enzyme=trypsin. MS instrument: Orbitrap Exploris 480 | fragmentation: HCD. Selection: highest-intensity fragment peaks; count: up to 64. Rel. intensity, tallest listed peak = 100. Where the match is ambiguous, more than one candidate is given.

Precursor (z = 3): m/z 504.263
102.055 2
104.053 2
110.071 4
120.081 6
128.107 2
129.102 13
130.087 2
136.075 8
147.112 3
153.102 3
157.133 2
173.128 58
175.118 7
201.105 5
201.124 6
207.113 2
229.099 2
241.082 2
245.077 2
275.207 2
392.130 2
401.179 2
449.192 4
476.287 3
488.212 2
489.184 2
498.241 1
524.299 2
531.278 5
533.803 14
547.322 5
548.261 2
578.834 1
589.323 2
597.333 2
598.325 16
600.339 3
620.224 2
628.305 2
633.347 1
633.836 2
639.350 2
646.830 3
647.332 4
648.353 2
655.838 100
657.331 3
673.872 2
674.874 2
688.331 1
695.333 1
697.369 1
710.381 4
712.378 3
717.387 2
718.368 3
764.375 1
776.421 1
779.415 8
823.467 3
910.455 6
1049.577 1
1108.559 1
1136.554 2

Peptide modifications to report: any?
No modifications to list.

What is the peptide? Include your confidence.
SIDESRLYASTLR
Conf.: 90%

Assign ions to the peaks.
175.12: y1 | 476.29: y4 | 547.32: y5 | 710.38: y6 | 823.47: y7 | 533.80: y9 2+ | 598.33: y10 2+ | 655.84: y11 2+ | 712.38: y12 2+ | 201.12: b2 | 688.33: b6 | 1049.58: y9-NH3 | 589.32: y10-H2O 2+ | 646.83: y11-H2O 2+ | 647.33: y11-NH3 2+ | 173.13: a2 | 245.08: int DE | 488.21: int DESR | 102.06: imm. E | 136.08: imm. Y

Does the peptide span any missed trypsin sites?
missed=1; after R6.

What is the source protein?
Uncharacterized protein (Amuc_1985, B2UNT0), residues 765 to 777.

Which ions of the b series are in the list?
b2 and b6.

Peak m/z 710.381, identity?
Identity of m/z 710.381: y6 - the last 6 residues (YASTLR), charge 1+.